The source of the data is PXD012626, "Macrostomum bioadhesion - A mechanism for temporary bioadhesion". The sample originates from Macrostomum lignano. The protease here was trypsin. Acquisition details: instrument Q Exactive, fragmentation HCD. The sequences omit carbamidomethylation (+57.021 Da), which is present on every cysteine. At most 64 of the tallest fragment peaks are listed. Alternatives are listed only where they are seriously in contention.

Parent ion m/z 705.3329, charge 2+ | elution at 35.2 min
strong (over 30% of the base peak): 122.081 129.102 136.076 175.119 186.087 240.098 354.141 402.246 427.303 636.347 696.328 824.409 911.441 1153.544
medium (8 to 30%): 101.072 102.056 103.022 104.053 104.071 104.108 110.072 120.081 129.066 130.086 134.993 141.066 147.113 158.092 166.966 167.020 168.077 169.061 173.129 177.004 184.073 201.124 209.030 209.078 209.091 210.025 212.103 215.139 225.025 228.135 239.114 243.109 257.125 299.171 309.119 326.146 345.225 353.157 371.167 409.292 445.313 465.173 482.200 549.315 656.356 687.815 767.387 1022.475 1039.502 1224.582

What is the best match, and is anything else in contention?
QGANQSGMSFGGIR
P(correct): 0.99

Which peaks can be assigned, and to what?
101.072 a1, 104.053 immonium M, 120.081 immonium F, 129.066 int. GA, 158.092 a2, 168.077 b2-H2O, 169.061 b2-NH3, 175.119 y1, 186.087 b2, 228.135 int. GGI, 239.114 b3-H2O, 240.098 b3-NH3, 243.109 int. NQ, 257.125 b3, 345.225 y3, 353.157 b4-H2O, 354.141 b4-NH3, 371.167 b4, 402.246 y4, 482.200 b5-NH3, 549.315 y5, 636.347 y6, 696.328 parent-H2O^2, 767.387 y7, 824.409 y8, 911.441 y9, 1022.475 y10-NH3, 1039.502 y10, 1153.544 y11, 1224.582 y12